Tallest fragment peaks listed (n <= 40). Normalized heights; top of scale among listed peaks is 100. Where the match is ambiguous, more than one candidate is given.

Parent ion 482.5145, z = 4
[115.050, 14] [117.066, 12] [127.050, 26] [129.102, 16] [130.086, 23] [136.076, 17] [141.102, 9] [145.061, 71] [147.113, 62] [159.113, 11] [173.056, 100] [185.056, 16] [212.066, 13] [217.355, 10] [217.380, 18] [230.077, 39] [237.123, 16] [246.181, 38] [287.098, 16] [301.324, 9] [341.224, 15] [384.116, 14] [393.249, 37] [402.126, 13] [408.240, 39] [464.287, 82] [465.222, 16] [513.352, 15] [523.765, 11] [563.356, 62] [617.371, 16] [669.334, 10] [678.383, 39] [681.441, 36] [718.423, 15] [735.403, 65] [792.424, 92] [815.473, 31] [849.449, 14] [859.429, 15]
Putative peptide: SGSVDSRVPGGLPTSNLRK (prob. 90%)
Mods: none
Calculated mass: 1926.0283 Da
Matched intensity: 26%
Bond coverage: 5 of 18
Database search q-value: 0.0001
Organism: Mus musculus
Observed mass: 1926.029 Da
What each peak is:
| m/z | ion |
|---|---|
| 145.06 | b2 |
| 147.11 | y1 |
| 408.24 | y7 2+ |
| 815.47 | y7 |
| 127.05 | b2-H2O |
| 130.09 | y1-NH3 |
| 129.10 | y1-H2O |
| 617.37 | y5 |
| 718.42 | y6 |
| 117.07 | a2 |
Likely co-fragmented peptide: DGGGDVAFVK [z=2] - b2 173.06, b3 230.08, y2 246.18, b4 287.10, y3 393.25, b5 402.13, y4 464.29, y5 563.36, y6 678.38, y7 735.40, y8 792.42, y9 849.45

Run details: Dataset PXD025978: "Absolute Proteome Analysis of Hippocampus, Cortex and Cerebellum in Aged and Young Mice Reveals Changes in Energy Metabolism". The origin of the sample is Mus musculus. Recorded for this sample: strain: C57BL/10J; extract: SDS lysate, MED FASP LysC and trypsin digest. Proteins were proteolysed with trypsin. Measured on Q Exactive HF (HCD).